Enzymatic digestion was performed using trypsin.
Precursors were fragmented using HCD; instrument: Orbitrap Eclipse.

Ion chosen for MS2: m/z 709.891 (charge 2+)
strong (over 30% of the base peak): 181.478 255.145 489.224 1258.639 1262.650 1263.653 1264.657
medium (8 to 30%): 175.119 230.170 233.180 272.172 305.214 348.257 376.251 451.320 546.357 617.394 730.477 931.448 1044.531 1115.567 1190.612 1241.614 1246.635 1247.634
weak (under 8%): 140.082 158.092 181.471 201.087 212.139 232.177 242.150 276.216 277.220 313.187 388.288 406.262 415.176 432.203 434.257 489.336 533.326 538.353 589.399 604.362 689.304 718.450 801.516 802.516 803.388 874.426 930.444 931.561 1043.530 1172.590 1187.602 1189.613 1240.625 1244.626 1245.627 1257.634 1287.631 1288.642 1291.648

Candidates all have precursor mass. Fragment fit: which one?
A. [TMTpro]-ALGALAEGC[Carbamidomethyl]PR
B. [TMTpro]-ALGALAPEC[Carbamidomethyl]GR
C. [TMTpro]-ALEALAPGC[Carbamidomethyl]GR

Option A, [TMTpro]-ALGALAEGC[Carbamidomethyl]PR. Matches among the b and y ions: 13 for A, 10 for B and 5 for C.

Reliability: 0.99
Peak identities:
  175.12 y1
  272.17 y2
  432.20 y3
  489.22 y4
  689.30 y6
  930.44 y9
  1043.53 y10
  376.25 b1
  489.34 b2
  546.36 b3
  617.39 b4
  730.48 b5
  801.52 b6
  158.09 y1-NH3
  255.15 y2-NH3
  415.18 y3-NH3
  348.26 a1
  589.40 a4
  242.15 int. LGA
  313.19 int. GALA
  305.21 tag ion